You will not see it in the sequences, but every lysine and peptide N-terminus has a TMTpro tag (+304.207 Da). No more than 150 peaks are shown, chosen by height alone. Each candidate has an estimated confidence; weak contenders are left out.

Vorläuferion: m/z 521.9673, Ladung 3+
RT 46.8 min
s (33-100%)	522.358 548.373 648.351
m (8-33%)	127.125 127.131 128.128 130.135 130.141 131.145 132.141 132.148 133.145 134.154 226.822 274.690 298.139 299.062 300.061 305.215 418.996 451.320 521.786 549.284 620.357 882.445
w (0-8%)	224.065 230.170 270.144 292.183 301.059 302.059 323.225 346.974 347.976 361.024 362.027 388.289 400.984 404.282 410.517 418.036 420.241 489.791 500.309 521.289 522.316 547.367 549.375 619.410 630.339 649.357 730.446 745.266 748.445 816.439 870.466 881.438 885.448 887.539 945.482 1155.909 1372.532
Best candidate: DEVPAEAPK
Estimated confidence: almost certain
Molecular formula: C57[13C]14H116N12[15N]4O22
Matched intensity: 58%
Backbone bonds with an ion: 7 of 8
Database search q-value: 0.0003
From protein: Translation initiation factor IF-2 (infB, Q6MMS6)
Location: 101-109
Precursor neutral mass: 1562.880 Da
Interpreted peaks:
mz,ion
451.320,y_1 +K
548.373,y_2 +P
274.690,y_2(2+)
619.410,y_3 +A
748.445,y_4 +E
420.241,b_1 +D
549.284,b_2 +E
648.351,b_3 +V
816.439,b_5 +PA
945.482,b_6 +E
730.446,y_4-H2O
630.339,b_3-H2O
620.357,a_3
298.139,internal-PAE
305.215,tag ion
127.125,reporter
127.131,reporter
128.128,reporter
130.135,reporter
130.141,reporter
131.145,reporter
132.141,reporter
132.148,reporter
133.145,reporter
134.154,reporter
549.375,y_2+i
649.357,b_3+i

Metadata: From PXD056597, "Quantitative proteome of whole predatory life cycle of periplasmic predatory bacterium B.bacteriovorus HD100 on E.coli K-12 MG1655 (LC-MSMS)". Organism(s): Bdellovibrio bacteriovorus HD100. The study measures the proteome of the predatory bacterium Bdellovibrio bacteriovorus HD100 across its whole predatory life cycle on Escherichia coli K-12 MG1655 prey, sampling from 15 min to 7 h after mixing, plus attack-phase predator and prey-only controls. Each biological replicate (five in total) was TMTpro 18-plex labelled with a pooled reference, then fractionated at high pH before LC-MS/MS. Sample conditions: strain: HD100 and K-12 MG1655; material: cell pellet; genotype: wild type; medium: Ca/HEPES buffer. Digest: trypsin. MS instrument: Orbitrap Fusion Lumos.